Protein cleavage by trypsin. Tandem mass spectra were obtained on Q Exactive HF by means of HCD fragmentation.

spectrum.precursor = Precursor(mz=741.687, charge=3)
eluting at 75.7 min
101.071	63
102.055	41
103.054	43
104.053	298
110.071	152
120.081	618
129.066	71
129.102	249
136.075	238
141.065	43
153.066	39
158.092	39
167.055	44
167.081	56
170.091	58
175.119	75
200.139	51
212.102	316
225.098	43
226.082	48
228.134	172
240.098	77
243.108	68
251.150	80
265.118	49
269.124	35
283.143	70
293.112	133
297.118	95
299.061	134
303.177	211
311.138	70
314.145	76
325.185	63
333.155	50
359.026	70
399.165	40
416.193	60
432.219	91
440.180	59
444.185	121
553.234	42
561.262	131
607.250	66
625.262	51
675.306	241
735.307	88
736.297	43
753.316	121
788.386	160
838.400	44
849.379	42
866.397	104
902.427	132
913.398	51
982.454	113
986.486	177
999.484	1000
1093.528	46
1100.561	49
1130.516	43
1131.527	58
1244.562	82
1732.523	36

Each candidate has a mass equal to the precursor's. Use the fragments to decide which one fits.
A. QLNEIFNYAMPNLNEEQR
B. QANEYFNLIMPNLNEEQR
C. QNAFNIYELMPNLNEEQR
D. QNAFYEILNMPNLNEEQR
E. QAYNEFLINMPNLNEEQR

Pick D, QNAFYEILNMPNLNEEQR.

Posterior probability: 99%
Peak identities: a1 (101.071) | immonium E (102.055) | immonium M (104.053) | immonium F (120.081) | immonium Y (136.075) | y1-NH3 (158.092) | y1 (175.119) | internal LN-CO (200.139) | internal PN (212.102) | b2-H2O (225.098) | b2-NH3 (226.082) | internal LN (228.134) | b2 (243.108) | internal YE-CO (265.118) | internal FY-CO (283.143) | internal YE (293.112) | b3-NH3 (297.118) | y2 (303.177) | internal FY (311.138) | b3 (314.145) | internal PNL (325.185) | internal NAF (333.155) | y3 (432.219) | internal FYE (440.180) | b4-NH3 (444.185) | y4 (561.262) | b5-NH3 (607.250) | y5 (675.306) | b6-H2O (735.307) | b6-NH3 (736.297) | b6 (753.316) | y6 (788.386) | b7-NH3 (849.379) | b7 (866.397) | y7 (902.427) | y8-NH3 (982.454) | y8 (999.484) | b9 (1093.528) | y9 (1130.516) | y9 isotope (1131.527) | y10 (1244.562)